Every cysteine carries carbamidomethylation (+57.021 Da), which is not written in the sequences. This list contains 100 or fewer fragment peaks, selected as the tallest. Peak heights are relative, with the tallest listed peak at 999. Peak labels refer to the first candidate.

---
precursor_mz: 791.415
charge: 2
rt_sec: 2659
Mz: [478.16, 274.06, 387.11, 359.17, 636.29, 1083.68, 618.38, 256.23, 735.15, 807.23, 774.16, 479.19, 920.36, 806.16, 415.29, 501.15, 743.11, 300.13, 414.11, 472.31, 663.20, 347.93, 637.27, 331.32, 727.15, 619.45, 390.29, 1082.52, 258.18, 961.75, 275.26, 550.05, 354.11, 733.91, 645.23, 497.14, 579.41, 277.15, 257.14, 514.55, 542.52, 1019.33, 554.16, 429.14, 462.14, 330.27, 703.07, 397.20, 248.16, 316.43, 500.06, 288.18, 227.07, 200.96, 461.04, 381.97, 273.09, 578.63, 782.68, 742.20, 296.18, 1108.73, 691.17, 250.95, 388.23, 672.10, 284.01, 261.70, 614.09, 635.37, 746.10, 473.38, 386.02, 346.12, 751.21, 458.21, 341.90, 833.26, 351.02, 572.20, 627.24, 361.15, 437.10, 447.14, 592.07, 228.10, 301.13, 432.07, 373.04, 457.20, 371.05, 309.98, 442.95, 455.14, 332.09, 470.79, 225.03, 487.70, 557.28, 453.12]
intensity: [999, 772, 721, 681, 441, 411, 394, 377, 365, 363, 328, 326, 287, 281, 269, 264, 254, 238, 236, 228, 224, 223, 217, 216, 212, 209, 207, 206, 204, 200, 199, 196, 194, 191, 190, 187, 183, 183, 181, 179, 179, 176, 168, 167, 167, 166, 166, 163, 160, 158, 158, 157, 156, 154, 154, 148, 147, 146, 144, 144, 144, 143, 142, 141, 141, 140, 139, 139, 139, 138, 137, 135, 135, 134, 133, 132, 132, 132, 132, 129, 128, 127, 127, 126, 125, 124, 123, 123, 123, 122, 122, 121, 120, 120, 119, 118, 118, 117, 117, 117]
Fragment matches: 274.06 [b3], 359.17 [a4 or y7-18^2], 387.11 [b4], 388.23 [b4 13C], 472.31 [a5], 478.16 [y4], 479.19 [y4 13C], 500.06 [b5], 579.41 [y5], 635.37 [a6], 636.29 [y6], 637.27 [y6 13C], 645.23 [b6-18], 663.20 [b6], 735.15 [y7], 806.16 [y8], 1082.52 [y10]
First choice: ASDIIYIAVGTPM[+15.9949]SK
Match probability: 0.99
Mods: oxidation on M13
Calculated mass: 1580.8120 Da
Share of listed intensity explained: 30%
Bonds covered: 9 of 14
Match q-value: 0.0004
Protein: UDP-glucose 6-dehydrogenase TuaD (tuaD, O32271)
Residues: 77-91
Protein's organism: Bacillus subtilis
Observed mass: 1580.815 Da
Residues the ladder does not order: A1-D3, P12-K15

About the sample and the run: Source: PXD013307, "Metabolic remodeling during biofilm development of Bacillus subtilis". Material from Bacillus subtilis subsp. subtilis NCIB 3610 = ATCC 6051 = DSM 10 was analysed. Conditions of this sample: strain: NCIB 3610; material: pellicle biofilm cells; time: 28 h. Enzyme used for proteolysis: trypsin. Acquired with HCD fragmentation. Fragment tolerance: 0.5 m/z.